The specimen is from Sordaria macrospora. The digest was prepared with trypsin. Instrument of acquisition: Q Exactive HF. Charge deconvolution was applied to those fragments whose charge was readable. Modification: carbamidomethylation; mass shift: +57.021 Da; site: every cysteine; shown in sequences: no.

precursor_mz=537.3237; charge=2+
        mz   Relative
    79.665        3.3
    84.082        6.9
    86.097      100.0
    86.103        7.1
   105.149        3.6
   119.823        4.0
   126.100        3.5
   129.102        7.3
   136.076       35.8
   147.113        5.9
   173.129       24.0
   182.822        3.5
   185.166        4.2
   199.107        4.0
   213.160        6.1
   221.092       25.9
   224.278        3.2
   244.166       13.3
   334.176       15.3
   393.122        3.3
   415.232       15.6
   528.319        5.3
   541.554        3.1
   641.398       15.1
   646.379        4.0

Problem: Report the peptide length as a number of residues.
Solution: Peptide length = 10 residues.

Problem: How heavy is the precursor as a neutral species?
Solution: Result 1072.633 Da; calc: (m/z − 1.00728) × 2.

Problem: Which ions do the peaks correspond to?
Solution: y1 (147.113), y2 (244.166), y4 (415.232), y5 (528.319), y6 (641.398), b2 (221.092), b3 (334.176), y1-H2O (129.102), int. LV-CO (185.166), int. LV (213.160), imm. K-NH3 (84.082), imm. L/I (86.097), imm. Y (136.076)

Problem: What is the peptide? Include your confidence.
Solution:
- YGLVIIGNPK (firm)